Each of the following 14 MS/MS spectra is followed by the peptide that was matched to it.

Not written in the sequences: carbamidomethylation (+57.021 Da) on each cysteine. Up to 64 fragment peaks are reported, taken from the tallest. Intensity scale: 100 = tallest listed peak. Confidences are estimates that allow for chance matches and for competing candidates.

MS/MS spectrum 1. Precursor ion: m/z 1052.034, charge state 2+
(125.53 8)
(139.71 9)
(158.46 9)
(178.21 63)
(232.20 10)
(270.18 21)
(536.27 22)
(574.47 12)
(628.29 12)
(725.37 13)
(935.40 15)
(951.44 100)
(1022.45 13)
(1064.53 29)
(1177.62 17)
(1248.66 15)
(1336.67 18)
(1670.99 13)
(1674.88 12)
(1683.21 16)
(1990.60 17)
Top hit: GVIFSTYSALIGETQSSNTK
Estimated confidence: 90%
Assigned peaks:
* 951.44 = y9
* 1064.53 = y10
* 536.27 = y5
* 270.18 = b3
* 1177.62 = y11
* 1248.66 = y12

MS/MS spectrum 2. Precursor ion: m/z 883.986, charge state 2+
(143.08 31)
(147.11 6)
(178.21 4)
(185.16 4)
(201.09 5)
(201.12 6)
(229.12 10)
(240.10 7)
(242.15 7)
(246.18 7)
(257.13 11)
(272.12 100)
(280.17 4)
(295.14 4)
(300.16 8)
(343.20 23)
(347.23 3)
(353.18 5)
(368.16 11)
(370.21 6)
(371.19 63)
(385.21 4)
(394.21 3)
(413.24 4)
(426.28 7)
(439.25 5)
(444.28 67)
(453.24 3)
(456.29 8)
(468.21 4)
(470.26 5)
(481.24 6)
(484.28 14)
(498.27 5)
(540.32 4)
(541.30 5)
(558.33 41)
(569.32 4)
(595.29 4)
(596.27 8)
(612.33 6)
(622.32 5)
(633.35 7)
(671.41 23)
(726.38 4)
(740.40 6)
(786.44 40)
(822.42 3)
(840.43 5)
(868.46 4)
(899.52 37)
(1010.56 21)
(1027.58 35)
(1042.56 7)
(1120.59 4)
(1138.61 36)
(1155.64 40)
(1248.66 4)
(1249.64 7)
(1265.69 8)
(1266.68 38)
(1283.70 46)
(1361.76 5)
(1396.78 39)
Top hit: AAEVIQQQIDINPTVK
Estimated confidence: 99%
Assigned peaks:
* 272.12 = b3
* 444.28 = y4
* 371.19 = b4
* 1283.70 = y11
* 558.33 = y5
* 786.44 = y7
* 1155.64 = y10
* 1396.78 = y12
* 1266.68 = y11-NH3
* 899.52 = y8
* 1138.61 = y10-NH3
* 1027.58 = y9
* 143.08 = b2
* 343.20 = a4
* 671.41 = y6
* 1010.56 = y9-NH3
* 484.28 = b5
* 257.13 = int QQ
* 229.12 = int EV
* 1265.69 = y11-H2O
* 300.16 = int AEV
* 242.15 = int IQ
* 633.35 = y11-H2O²⁺
* 246.18 = y2
* 426.28 = y4-H2O
* 370.21 = int IQQ
* 612.33 = b6
* 740.40 = b7
* 201.12 = int TV
* 147.11 = y1
* 541.30 = y5-NH3
* 470.26 = int EVIQ
* 498.27 = int IQQQ
* 201.09 = int AE
* 353.18 = b4-H2O
* 868.46 = b8
* 540.32 = y5-H2O
* 413.24 = int AEVI
* 569.32 = y10-H2O²⁺
* 347.23 = y3

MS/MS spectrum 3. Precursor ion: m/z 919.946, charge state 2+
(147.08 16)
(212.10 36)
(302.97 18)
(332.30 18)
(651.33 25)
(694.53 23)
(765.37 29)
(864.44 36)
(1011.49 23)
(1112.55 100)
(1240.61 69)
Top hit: (ac)-MTPNLQTFVNSFQNR
Estimated confidence: 90%
Assigned peaks:
* 1112.55 = y9
* 1240.61 = y10
* 212.10 = int PN
* 864.44 = y7
* 765.37 = y6
* 651.33 = y5
* 1011.49 = y8

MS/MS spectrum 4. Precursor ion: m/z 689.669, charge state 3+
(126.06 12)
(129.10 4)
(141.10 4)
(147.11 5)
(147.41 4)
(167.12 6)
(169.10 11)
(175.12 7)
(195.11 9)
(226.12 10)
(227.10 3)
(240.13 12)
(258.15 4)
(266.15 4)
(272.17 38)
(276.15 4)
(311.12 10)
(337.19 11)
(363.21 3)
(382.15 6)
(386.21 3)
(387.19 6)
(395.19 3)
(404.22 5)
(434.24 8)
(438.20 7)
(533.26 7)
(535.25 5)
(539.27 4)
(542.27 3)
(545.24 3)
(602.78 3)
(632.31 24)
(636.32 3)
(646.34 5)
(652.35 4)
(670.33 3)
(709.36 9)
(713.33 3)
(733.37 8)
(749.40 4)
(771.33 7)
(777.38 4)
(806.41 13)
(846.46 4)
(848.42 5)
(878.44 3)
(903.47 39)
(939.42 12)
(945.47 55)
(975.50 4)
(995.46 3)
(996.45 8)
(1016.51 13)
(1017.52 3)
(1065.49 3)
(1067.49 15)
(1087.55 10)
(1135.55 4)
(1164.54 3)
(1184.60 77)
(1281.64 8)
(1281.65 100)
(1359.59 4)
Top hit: WGTAEPEPAPQPPPPQDPR
Estimated confidence: 90%
Assigned peaks:
* 903.47 = y8
* 272.17 = y2
* 806.41 = y7
* 939.42 = b9
* 709.36 = y6
* 771.33 = b7
* 175.12 = y1
* 1164.54 = b11
* 545.24 = b5
* 395.19 = y7-NH3²⁺

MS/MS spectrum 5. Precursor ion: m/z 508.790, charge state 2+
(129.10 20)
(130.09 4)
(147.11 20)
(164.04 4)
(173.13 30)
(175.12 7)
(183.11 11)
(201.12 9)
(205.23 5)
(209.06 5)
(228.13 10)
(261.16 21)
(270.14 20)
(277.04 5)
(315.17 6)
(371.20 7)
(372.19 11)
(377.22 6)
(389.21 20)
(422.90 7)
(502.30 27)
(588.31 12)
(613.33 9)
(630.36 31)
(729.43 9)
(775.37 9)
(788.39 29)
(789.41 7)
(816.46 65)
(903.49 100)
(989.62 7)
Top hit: ISSVQIQNK
Estimated confidence: 99%
Assigned peaks:
* 903.49 = y8
* 816.46 = y7
* 630.36 = y5
* 173.13 = a2
* 502.30 = y4
* 261.16 = y2
* 389.21 = y3
* 270.14 = b3-H2O
* 147.11 = y1
* 129.10 = y1-H2O
* 183.11 = b2-H2O
* 372.19 = y3-NH3
* 228.13 = int VQ
* 201.12 = b2
* 729.43 = y6
* 613.33 = y5-NH3
* 371.20 = y3-H2O
* 315.17 = int SVQ
* 130.09 = y1-NH3

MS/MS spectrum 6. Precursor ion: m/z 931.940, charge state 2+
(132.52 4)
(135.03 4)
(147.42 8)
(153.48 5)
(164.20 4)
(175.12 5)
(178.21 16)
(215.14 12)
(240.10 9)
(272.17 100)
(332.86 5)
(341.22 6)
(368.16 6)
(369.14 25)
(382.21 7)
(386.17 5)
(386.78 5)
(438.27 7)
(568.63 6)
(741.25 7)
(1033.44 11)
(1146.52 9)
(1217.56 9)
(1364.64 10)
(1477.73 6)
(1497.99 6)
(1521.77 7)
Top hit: QQEIFALDDLSESDPR
Estimated confidence: 90%
Assigned peaks:
* 272.17 = y2
* 369.14 = b3-NH3
* 1033.44 = y9
* 1364.64 = y12
* 1146.52 = y10
* 1217.56 = y11
* 240.10 = b2-NH3
* 1477.73 = y13
* 368.16 = b3-H2O
* 386.17 = b3
* 175.12 = y1

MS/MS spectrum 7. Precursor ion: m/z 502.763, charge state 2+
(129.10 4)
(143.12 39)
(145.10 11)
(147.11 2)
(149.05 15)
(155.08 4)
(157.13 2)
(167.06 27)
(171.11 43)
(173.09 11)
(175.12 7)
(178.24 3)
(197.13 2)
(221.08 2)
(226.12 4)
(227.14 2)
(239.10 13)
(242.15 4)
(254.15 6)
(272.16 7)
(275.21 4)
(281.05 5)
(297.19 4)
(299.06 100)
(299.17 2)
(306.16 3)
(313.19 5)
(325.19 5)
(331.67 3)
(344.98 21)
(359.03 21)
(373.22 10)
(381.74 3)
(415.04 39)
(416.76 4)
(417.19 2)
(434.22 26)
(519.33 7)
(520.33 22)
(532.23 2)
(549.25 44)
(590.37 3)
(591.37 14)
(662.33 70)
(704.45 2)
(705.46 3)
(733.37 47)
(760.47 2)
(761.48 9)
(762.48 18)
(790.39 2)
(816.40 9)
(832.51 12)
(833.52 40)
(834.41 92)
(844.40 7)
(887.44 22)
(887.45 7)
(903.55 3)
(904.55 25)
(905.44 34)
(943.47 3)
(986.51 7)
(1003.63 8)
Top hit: VATALDQMR
Estimated confidence: 99%
Assigned peaks:
* 834.41 = y7
* 662.33 = y5
* 733.37 = y6
* 549.25 = y4
* 171.11 = b2
* 143.12 = a2
* 905.44 = y8
* 434.22 = y3
* 887.44 = y8-H2O
* 173.09 = int AT
* 145.10 = int AT-CO
* 816.40 = y7-H2O
* 272.16 = b3
* 175.12 = y1
* 254.15 = b3-H2O
* 325.19 = b4-H2O
* 155.08 = int AT-H2O
* 331.67 = y5²⁺
* 306.16 = y2
* 417.19 = y3-NH3

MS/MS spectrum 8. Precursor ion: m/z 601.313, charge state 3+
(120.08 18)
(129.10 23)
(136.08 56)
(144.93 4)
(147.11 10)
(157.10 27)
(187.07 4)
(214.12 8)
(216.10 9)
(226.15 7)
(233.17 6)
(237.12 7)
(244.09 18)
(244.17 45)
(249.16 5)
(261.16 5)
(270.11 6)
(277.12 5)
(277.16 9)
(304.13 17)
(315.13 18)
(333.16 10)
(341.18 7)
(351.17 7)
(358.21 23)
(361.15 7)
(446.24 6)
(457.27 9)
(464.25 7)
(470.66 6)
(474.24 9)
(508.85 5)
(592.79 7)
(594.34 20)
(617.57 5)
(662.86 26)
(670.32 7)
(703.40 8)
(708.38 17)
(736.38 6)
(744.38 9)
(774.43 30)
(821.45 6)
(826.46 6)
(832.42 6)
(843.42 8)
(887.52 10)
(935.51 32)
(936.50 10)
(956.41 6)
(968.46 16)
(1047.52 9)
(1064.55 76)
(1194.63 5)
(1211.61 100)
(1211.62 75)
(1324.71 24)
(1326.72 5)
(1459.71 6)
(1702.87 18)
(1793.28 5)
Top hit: VGGTYLFENLNHVNPK
Estimated confidence: 99%
Assigned peaks:
* 1064.55 = y9
* 1211.62 = y10
* 136.08 = imm Y
* 244.17 = y2
* 935.51 = y8
* 157.10 = b2
* 662.86 = y11²⁺
* 1324.71 = y11
* 358.21 = y3
* 129.10 = a2
* 594.34 = y5
* 244.09 = int EN
* 1702.87 = y15
* 120.08 = imm F
* 708.38 = y6
* 147.11 = y1
* 457.27 = y4
* 277.16 = int YL
* 216.10 = int GGT
* 744.38 = y12²⁺
* 1047.52 = y9-NH3
* 214.12 = b3
* 843.42 = y15-NH3²⁺
* 226.15 = y2-H2O
* 341.18 = y3-NH3
* 233.17 = int LF-CO
* 261.16 = int LF
* 249.16 = int YL-CO
* 277.12 = int FE

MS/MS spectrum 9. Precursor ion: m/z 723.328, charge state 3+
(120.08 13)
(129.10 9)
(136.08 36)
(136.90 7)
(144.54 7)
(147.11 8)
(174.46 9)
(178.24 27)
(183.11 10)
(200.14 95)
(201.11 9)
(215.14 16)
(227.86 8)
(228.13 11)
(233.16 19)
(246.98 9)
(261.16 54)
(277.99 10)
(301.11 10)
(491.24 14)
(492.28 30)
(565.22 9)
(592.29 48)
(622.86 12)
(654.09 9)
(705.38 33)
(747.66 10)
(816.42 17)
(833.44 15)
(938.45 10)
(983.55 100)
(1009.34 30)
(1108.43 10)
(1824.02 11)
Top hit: NIPMYEDDEEVQITTENK
Estimated confidence: 90%
Assigned peaks:
* 200.14 = a2
* 261.16 = y2
* 592.29 = y5
* 136.08 = imm Y
* 705.38 = y6
* 816.42 = y7-NH3
* 215.14 = int IT
* 833.44 = y7
* 491.24 = y4
* 228.13 = b2
* 129.10 = y1-H2O
* 147.11 = y1

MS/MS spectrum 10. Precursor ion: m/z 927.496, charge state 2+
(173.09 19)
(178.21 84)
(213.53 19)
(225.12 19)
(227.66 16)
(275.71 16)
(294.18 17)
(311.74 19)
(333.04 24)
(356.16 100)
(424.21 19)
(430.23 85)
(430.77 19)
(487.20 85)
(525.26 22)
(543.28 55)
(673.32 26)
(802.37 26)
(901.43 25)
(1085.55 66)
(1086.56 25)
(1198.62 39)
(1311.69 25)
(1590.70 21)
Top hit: TAIADAIIALVEENPDAK
Estimated confidence: 90%
Assigned peaks:
* 430.23 = y4
* 1085.55 = y10
* 543.28 = b6
* 1198.62 = y11
* 802.37 = y7
* 673.32 = y6
* 901.43 = y8
* 1311.69 = y12
* 525.26 = b6-H2O
* 173.09 = b2

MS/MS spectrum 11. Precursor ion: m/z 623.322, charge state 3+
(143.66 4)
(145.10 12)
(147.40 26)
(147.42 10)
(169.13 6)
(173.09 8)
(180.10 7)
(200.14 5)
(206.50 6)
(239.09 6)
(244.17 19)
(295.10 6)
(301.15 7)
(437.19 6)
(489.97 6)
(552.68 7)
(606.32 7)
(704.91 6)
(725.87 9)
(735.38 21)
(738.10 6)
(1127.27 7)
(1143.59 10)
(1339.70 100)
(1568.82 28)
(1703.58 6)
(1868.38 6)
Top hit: TAQVEPVDNTAERVNPK
Estimated confidence: 90%
Assigned peaks:
* 1339.70 = y12
* 244.17 = y2
* 145.10 = a2
* 725.87 = y13-H2O²⁺
* 173.09 = b2
* 301.15 = b3

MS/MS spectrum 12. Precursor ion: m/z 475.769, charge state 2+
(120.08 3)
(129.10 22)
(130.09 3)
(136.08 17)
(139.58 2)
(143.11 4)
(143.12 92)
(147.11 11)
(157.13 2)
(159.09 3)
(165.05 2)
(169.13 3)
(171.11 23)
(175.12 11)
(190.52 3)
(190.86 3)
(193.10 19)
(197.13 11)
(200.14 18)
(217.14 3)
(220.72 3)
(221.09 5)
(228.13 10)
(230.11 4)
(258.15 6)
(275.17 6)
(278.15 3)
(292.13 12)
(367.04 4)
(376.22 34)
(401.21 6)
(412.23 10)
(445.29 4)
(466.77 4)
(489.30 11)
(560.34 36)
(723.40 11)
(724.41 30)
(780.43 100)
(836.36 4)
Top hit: GLGYAITQK
Estimated confidence: 99%
Assigned peaks:
* 780.43 = y7
* 143.12 = a2
* 560.34 = y5
* 376.22 = y3
* 171.11 = b2
* 129.10 = y1-H2O
* 193.10 = int GY-CO
* 200.14 = a3
* 136.08 = imm Y
* 292.13 = int GYA
* 147.11 = y1
* 489.30 = y4
* 723.40 = y6
* 228.13 = b3
* 275.17 = y2
* 258.15 = y2-NH3
* 221.09 = int GY
* 466.77 = prec-H2O²⁺
* 230.11 = int TQ
* 130.09 = y1-NH3

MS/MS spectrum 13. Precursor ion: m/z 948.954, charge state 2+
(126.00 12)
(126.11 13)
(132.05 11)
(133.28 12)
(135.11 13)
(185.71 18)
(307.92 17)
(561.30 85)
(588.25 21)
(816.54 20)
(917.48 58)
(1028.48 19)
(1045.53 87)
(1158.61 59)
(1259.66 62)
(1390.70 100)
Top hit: SSSSSAMTIQENLPTTSR
Estimated confidence: 90%
Assigned peaks:
* 1390.70 = y12
* 1045.53 = y9
* 561.30 = y5
* 1259.66 = y11
* 1158.61 = y10

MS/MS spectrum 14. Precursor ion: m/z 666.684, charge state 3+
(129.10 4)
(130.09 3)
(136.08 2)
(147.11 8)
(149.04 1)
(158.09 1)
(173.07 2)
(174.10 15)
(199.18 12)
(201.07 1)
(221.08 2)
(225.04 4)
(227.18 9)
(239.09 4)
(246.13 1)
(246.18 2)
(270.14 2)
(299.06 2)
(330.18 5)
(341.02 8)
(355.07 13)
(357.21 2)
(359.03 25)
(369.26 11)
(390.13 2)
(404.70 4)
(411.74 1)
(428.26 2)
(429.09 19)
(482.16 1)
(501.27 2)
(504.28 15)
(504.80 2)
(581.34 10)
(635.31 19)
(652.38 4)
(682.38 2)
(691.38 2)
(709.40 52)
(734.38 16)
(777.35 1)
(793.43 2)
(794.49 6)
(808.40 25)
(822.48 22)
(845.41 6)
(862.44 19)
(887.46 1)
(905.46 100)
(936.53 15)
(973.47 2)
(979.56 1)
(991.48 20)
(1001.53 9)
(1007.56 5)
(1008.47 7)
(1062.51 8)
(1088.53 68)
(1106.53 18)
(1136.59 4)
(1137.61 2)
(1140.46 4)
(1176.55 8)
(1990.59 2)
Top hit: RVLPDAGLNAEQVMEEVK
Estimated confidence: 99%
Assigned peaks:
* 709.40 = b7
* 822.48 = b8
* 991.48 = y8
* 635.31 = y5
* 862.44 = y7
* 734.38 = y6
* 936.53 = b9
* 504.28 = b10²⁺
* 369.26 = b3
* 581.34 = b5
* 1176.55 = y10
* 1062.51 = y9
* 147.11 = y1
* 845.41 = y7-NH3
* 794.49 = a8
* 1007.56 = b10
* 129.10 = y1-H2O
* 652.38 = b6
* 1136.59 = b11
* 130.09 = y1-NH3
* 246.18 = y2
* 973.47 = y8-H2O
* 357.21 = y3-H2O
* 691.38 = b7-H2O
* 682.38 = b13²⁺
* 390.13 = int MEE
* 979.56 = a10
* 411.74 = b8²⁺

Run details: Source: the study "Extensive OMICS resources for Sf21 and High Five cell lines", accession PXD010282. Species listed for the study: Spodoptera frugiperda and Trichoplusia ni. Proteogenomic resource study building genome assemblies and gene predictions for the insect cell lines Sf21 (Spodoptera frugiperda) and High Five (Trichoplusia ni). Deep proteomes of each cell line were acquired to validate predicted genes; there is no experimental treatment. Proteolysis was carried out with trypsin. Charge deconvolution was applied to those fragments whose charge was readable.